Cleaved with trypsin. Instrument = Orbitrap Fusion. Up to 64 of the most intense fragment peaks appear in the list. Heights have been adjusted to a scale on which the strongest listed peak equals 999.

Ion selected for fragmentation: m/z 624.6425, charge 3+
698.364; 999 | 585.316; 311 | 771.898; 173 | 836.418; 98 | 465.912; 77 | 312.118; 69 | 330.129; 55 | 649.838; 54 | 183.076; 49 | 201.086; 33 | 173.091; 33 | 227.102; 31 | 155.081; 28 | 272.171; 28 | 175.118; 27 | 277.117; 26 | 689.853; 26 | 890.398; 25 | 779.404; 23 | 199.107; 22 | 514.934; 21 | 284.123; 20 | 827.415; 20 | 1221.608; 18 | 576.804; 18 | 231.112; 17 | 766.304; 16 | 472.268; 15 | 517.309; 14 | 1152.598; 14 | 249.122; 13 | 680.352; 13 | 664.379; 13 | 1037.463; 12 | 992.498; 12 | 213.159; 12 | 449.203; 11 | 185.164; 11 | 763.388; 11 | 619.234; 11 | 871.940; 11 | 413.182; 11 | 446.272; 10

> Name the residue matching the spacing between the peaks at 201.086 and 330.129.
With a residue mass of 129.043, glutamate (E) matches the gap of 129.043.

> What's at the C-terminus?
Arginine (R)

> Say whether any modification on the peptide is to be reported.
None.

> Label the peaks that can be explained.
698.364 y11(2+), 585.316 y9(2+), 771.898 y12(2+), 836.418 y13(2+), 312.118 b3-18, 330.129 b3, 649.838 y10(2+), 183.076 b2-18, 201.086 b2, 173.091 a2, 227.102 int. PE, 175.118 y1, 277.117 int. EF, 689.853 y11-17(2+), 199.107 int. PE-28, 514.934 y12(3+), 827.415 y13-18(2+), 576.804 y9-17(2+), 472.268 y7(2+), 1152.598 y9-17, 249.122 int. EF-28, 763.388 y12-17(2+), 871.940 y14(2+)

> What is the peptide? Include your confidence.
EAEFPEPEQIREIER
ID confidence: 0.99